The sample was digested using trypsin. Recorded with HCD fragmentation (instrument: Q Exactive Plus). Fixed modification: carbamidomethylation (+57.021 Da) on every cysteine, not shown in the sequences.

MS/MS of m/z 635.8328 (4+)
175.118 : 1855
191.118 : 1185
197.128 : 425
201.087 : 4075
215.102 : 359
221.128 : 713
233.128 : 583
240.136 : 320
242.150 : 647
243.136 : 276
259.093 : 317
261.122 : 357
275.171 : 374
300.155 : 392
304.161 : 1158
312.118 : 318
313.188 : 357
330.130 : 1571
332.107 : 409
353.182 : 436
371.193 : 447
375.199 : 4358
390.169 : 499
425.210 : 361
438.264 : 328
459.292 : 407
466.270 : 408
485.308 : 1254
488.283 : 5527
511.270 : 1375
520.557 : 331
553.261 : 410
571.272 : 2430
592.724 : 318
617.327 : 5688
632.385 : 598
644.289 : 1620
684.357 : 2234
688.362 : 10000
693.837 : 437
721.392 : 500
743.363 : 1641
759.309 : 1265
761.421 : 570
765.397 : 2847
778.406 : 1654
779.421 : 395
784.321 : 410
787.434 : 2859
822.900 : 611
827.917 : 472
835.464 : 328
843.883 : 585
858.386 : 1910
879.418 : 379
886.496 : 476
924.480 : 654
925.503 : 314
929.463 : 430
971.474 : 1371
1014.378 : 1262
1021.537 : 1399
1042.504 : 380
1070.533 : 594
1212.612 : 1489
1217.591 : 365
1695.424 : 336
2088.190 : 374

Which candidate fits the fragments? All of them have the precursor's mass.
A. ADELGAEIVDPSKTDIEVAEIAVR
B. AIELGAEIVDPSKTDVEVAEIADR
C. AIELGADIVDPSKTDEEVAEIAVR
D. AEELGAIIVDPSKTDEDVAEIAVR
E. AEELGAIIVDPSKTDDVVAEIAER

E (AEELGAIIVDPSKTDDVVAEIAER).

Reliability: 0.99
Matched peaks:
y1: 175.118
y2: 304.161
y3: 375.199
y4: 488.283
y5: 617.327
y6: 688.362
y7: 787.434
y8: 886.496
y11: 1217.591
y14++: 765.397
y15++: 822.900
b2: 201.087
b3: 330.130
b6: 571.272
b7: 684.357
b16++: 827.917
y5-H2O++: 300.155
b3-H2O: 312.118
b4-H2O: 425.210
b6-H2O: 553.261
b8-H2O: 779.421
internal VD: 215.102
internal LGA: 242.150
internal EL: 243.136
internal EE: 259.093
internal PSK: 313.188
internal TDD: 332.107
internal ELGA: 371.193
internal PSKTDD: 644.289